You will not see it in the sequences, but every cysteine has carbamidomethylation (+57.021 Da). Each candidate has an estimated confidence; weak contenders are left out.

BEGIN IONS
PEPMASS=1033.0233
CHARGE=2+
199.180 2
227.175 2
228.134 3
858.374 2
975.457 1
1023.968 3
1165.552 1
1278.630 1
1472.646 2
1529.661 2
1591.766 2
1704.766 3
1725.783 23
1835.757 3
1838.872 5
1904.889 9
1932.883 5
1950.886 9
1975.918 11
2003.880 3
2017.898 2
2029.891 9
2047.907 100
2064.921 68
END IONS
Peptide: LILPVGPAGGNQMLEQYDK with a sodium ion in place of a proton (+21.982 Da); the site is not settled
Probability: 40%
Could also be: anything else - 60%
Marked peaks: 1472.646: y13, 1529.661: y14, 1725.783: y16, 1838.872: y17, 227.175: b2, 199.180: a2

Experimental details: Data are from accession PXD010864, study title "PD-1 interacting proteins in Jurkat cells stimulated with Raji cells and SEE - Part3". The sample derives from Homo sapiens. Sample conditions: strain: Jurkat T cells with Raji B cells; material: cell lysate; extract: Strep-Tactin affinity purification of PD-1 complexes. Proteins were proteolysed with trypsin. For these measurements the instrument was Orbitrap Fusion Lumos. The peak lists were processed by MaxQuant, which moves fragments of known charge to their 1+ m/z.